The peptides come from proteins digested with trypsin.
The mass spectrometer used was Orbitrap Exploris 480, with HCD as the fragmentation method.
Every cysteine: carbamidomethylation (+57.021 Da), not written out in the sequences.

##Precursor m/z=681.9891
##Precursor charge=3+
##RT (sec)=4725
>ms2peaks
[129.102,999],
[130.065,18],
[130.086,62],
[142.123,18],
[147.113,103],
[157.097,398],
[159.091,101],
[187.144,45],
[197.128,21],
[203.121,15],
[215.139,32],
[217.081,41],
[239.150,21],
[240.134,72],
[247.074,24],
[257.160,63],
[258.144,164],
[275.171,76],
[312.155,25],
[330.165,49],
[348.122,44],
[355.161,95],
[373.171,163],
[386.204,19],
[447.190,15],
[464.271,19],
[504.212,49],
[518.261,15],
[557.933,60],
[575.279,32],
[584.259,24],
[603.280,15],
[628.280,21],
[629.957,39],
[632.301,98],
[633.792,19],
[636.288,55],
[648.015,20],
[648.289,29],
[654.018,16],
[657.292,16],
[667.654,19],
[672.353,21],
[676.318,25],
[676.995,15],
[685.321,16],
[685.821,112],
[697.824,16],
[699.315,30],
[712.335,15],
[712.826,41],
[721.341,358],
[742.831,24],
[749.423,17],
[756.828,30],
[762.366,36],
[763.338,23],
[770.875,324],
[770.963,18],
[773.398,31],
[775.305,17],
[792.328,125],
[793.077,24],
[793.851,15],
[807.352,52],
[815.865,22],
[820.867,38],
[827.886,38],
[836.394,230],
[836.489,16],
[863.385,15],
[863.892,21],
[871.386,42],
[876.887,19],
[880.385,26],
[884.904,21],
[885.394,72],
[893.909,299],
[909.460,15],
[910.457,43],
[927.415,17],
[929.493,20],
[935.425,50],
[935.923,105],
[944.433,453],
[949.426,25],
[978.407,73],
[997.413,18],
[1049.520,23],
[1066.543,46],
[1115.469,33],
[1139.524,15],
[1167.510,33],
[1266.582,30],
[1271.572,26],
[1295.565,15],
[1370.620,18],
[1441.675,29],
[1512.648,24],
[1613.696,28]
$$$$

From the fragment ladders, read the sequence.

The precursor appears at m/z 681.9891 with charge 3+; its neutral mass is 2042.945 Da.

y ions read from the C-terminal end; the starting point is water plus a proton (19.018):
y1 147.113: +128.095 = K
y2 275.171: +128.058 = Q
y? 518.261: +243.090 = a gap that could be D + Q, or E + N, or G + W
y? 575.279: +57.018 = G
y? 632.301: +57.022 = G
y? 792.328: +160.027 = C(+57.02)
y? 978.407: +186.079 = W
y? 1115.469: +137.062 = H
y? 1271.572: +156.103 = R
y? 1441.675: +170.103 = a gap that could be A + V, or G + L/I
Difference between MH+ and the last y ion: 602.28 = a gap of unknown composition

b ions, from the N-terminus, starting at a proton (1.007):
b? 157.097: +156.090 = a gap that could be R, or G + V
b? 258.144: +101.047 = T
b? 373.171: +115.027 = D
b? 504.212: +131.041 = M
b? 603.280: +99.068 = V
b? 929.493: +326.213 = a gap of unknown composition
b? 1066.543: +137.050 = H

Reading, N- to C-terminus: [156.090 Da]TDMV[170.103 Da]RHWCGG[243.090 Da]QK (unresolved stretches are given as masses).

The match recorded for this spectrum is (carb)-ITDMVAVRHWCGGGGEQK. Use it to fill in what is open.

- (carb)-I: calculated 156.090, observed 156.090
- AV: calculated 170.106, observed 170.103
- GGE: calculated 243.086, observed 243.090
Calculated mass 2042.941 Da; observed 2042.945 Da.

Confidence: 85%
Fragment matches: 129.10 [a1], 944.43 [y17^2], 157.10 [b1], 721.34 [y13^2], 770.88 [y14^2], 893.91 [y16^2], 836.39 [y15^2], 258.14 [b2], 373.17 [b3], 792.33 [y8], 685.82 [y12^2], 935.92 [y17-NH3^2], 147.11 [y1], 159.09 [imm. W], 632.30 [y7], 355.16 [b3-H2O], 275.17 [y2], 978.41 [y9], 885.39 [b16^2], 240.13 [b2-H2O], 257.16 [y2-H2O], 130.09 [y1-NH3], 557.93 [y15^3], 636.29 [y11^2], 935.43 [y17-H2O^2], 504.21 [b4], 1066.54 [b9], 348.12 [internal TDM], 217.08 [internal TD], 712.83 [y13-NH3^2], 629.96 [y17^3], 827.89 [y15-NH3^2], 820.87 [b15^2], 762.37 [y14-NH3^2], 1115.47 [y10], 575.28 [y6], 1441.68 [y13], 1271.57 [y11], 676.32 [precursor-NH3^3], 949.43 [b17^2], 247.07 [internal DM], 1049.52 [b9-NH3], 884.90 [y16-H2O^2], 929.49 [b8], 876.89 [b16-NH3^2], 386.20 [y3-H2O], 464.27 [internal AVRH], 775.31 [y8-NH3], 697.82 [b11-H2O^2], 447.19 [internal TDMV], 712.34 [y13-H2O^2], 603.28 [b5], 518.26 [y5]